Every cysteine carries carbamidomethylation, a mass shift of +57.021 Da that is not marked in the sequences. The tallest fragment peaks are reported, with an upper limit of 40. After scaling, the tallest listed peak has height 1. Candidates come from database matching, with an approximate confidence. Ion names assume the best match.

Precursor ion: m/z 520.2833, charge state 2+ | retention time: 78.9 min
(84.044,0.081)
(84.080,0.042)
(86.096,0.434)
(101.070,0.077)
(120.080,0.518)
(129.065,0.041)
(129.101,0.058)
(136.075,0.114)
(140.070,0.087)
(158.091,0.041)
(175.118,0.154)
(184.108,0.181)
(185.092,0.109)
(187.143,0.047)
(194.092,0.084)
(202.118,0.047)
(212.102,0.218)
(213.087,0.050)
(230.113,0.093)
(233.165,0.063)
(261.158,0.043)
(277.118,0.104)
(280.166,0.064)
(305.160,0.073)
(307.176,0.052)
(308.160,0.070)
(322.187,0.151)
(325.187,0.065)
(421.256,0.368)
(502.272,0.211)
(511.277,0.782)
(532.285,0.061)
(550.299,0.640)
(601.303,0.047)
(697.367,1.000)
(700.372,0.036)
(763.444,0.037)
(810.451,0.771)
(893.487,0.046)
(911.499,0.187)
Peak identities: imm. E-H2O = 84.044; imm. L/I = 86.096; a1 = 101.070; imm. F = 120.080; y1-NH3 = 158.091; y1 = 175.118; a2 = 202.118; b2-H2O = 212.102; b2-NH3 = 213.087; b2 = 230.113; LF-CO internal = 233.165; LF internal = 261.158; FE internal = 277.118; y2-NH3 = 305.160; y2 = 322.187; b3-H2O = 325.187; y3 = 421.256; p-H2O++ = 511.277; y4-H2O = 532.285; y4 = 550.299; b5-H2O = 601.303; y5 = 697.367; b6-H2O = 700.372; y6 = 810.451; y7-H2O = 893.487; y7 = 911.499
Best hit: QTLFEVFR
Estimated probability: 0.99
Modifications: none
Calculated mass: 1038.5498 Da
Protein match: MC family transporter, putative (TGME49_249702, A0A125YVW4)
Taxon: Toxoplasma gondii
Order taken from the database: none

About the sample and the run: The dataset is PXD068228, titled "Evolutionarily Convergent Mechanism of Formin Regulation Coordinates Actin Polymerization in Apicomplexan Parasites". Sample from Toxoplasma gondii ME49. Bead-bound proteins boiled in reducing buffer, partly separated on 12% Bis-Tris gel, Coomassie-stained, excised, reduced, alkylated, trypsin-digested in gel; 2 h C18 nanoLC on Orbitrap Eclipse, data-dependent HCD MS2. Protein digestion was performed with trypsin. For these measurements the instrument was Orbitrap Eclipse.